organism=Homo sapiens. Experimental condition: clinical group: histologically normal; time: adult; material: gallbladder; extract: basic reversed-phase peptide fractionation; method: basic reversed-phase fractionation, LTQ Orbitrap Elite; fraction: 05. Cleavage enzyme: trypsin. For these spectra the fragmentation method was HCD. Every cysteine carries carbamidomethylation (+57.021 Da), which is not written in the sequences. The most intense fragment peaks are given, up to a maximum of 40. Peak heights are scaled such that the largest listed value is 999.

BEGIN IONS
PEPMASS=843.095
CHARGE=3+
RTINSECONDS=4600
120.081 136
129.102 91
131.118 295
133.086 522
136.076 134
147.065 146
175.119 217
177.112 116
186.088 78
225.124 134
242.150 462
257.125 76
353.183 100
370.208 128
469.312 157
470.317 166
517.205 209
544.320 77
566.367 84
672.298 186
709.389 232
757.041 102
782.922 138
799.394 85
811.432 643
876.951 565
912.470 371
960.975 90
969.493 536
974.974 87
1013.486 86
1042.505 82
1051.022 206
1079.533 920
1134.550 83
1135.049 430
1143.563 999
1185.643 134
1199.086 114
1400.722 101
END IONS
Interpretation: LQQGYNAMGFSQGGQFLRAVAQR
Posterior probability: 99%
Modified residues: none | Calculated monoisotopic mass: 2526.2550 Da | Share of listed intensity explained: 74% | Bonds covered: 11 of 22 | Source protein: Palmitoyl-protein thioesterase 1 (PPT1, P50897) | Protein positions: 105-127 | Protein's organism: Homo sapiens | Residues whose order the peaks leave open: L1-Q2, S11-R18, A19-Q22
Assignments:
mz,ion
120.081,imm(F)
136.076,imm(Y)
175.119,y1
186.088,internal QG
225.124,b2-NH3
242.150,b2
257.125,internal QQ
353.183,b3-NH3
370.208,b3
544.320,y5
709.389,y13^2
782.922,y14^2
811.432,y15^2
876.951,y16^2
912.470,y17^2
960.975,y18-NH3^2
969.493,y18^2
1042.505,y19-NH3^2
1051.022,y19^2
1079.533,y20^2
1134.550,y21-H2O^2
1135.049,y21-NH3^2
1143.563,y21^2
1185.643,y11-NH3
1199.086,y22-NH3^2